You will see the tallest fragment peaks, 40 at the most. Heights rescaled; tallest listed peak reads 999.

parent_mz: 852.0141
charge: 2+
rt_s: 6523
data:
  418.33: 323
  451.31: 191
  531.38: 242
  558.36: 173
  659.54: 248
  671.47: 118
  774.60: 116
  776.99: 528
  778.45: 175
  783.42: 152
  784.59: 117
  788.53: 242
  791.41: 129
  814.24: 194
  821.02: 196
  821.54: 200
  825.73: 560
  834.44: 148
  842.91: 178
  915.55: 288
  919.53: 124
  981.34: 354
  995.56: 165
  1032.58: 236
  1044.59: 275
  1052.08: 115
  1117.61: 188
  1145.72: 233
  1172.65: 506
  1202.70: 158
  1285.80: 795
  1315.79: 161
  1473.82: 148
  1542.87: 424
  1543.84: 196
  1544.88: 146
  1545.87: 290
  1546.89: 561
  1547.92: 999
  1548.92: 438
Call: [TMTpro]-LLQEMLLGIGGVR (99%)
Modifications: a TMTpro tag on the N-terminus; Chemical formula: C70[13C]7H136N18[15N]2O20S; Theoretical neutral mass: 1702.0136 Da; Mass error: +0.0 ppm; Observed mass: 1702.014 Da; Order not fixed by the main ion series: G10-R13
Peak assignments:
b1	418.33
b2	531.38
y6	558.36
b3	659.54
y7	671.47
b4	788.53
p-H2O++	842.91
y9	915.55
b5	919.53
b6	1032.58
y10	1044.59
b7	1145.72
y11	1172.65
b8	1202.70
y12	1285.80
b9	1315.79

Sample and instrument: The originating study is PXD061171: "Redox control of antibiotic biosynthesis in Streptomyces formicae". This sample is of Streptomyces formicae origin. Conditions of this sample: material: whole-cell biomass; medium: SFM agar; time: 5 days growth. Enzyme: trypsin. Mass spectrometer: Orbitrap Eclipse. Fragmentation method: CID. Expect fragment mass errors of up to 0.5 m/z.